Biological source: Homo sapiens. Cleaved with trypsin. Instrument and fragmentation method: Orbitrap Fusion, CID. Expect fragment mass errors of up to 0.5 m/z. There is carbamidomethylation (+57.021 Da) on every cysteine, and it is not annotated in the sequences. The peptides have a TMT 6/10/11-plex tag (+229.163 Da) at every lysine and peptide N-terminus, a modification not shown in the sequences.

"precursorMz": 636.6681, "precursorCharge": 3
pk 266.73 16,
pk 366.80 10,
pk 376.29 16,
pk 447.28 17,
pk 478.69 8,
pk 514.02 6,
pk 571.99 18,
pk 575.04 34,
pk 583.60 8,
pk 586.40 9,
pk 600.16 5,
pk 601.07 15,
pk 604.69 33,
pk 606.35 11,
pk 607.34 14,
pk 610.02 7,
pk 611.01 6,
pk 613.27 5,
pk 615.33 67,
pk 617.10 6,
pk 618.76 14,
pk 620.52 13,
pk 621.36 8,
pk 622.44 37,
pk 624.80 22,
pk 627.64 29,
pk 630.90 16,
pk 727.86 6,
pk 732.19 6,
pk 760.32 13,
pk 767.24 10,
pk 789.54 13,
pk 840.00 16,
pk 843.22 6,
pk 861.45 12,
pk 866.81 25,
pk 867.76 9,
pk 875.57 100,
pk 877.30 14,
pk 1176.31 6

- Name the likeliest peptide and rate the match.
  TGGGEETWEAEKR
Estimated probability: 99%
Alternatives: none in contention

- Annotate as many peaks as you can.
  615.33 -> b10-H2O++, 575.04 -> y7++, 266.73 -> y2++, 760.32 -> b6, 789.54 -> y12++, 861.45 -> y5 or b7, 366.80 -> y4++, 1176.31 -> b9, 613.27 -> b5-H2O

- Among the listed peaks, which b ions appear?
  b6 and b9.

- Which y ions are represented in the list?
  y2, y4, y7 and y12.